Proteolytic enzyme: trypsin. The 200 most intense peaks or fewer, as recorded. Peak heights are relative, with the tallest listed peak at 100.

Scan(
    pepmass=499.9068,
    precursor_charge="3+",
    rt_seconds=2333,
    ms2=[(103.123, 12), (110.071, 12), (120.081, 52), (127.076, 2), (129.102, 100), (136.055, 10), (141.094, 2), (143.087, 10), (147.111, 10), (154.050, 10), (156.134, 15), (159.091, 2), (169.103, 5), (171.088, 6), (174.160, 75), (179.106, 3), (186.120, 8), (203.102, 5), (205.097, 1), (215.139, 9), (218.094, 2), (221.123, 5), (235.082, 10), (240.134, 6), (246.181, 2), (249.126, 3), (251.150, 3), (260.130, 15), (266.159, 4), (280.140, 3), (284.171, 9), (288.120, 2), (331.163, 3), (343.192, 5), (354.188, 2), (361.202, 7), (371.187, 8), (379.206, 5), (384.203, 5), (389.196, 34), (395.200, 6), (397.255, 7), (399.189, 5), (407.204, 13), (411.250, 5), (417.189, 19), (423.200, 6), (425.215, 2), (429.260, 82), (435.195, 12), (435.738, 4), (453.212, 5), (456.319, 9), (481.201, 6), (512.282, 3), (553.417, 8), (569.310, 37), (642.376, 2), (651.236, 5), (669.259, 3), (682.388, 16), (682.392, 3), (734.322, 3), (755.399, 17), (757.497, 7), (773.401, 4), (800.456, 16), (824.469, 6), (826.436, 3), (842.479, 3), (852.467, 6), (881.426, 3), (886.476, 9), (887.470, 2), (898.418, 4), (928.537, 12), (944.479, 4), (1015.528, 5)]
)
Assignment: SM[Oxidation]FTEGFLGDLHK [0.55] or TM[Oxidation]FSEGFLGDLHK [0.40]
Another sequence also explains some of the peaks.
Assigned peaks (first sequence):
110.07	immonium H
120.08	immonium F
129.10	y1-H2O
147.11	y1
266.16	y2-H2O
284.17	y2
397.26	y3
512.28	y4
569.31	y5
651.24	b6-H2O
669.26	b6
682.39	y6
886.48	y8
1015.53	y9